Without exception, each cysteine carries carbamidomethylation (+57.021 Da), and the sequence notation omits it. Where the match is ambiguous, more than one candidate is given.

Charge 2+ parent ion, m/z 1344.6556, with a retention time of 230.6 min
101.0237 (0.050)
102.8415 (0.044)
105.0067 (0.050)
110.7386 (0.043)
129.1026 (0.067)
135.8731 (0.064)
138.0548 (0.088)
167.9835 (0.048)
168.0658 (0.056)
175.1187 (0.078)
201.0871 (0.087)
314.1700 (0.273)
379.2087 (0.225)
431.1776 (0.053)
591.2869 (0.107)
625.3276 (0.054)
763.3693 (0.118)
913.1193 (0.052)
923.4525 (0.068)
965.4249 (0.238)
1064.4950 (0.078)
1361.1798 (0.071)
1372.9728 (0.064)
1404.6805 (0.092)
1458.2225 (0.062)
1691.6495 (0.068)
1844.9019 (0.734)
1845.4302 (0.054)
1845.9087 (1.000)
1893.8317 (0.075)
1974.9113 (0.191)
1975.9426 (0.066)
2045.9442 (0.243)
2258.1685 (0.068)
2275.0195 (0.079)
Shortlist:
- AEIVTEAEPEVDN[+0.9840]LLVSDATPDGFR, 80%
- AEIVTEAEPEVDNLLVSDATPDGFR picked at isotope +1, 10%
The extra dalton could be deamidation or an isotope peak.
Protein's organism: Homo sapiens
Measured neutral mass: 2687.297 Da
Fragment assignments (first sequence):
175.1187  y1
201.0871  b2
314.1700  b3
379.2087  y3
431.1776  internal-TEAE
591.2869  y5
625.3276  b6-H2O
763.3693  y7
923.4525  y17^2+
965.4249  y9
1064.4950  y10
1845.9087  y17
1974.9113  y18
2045.9442  y19

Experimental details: Sample from Homo sapiens. The peptides result from digestion with trypsin. Which fragmentation method? HCD.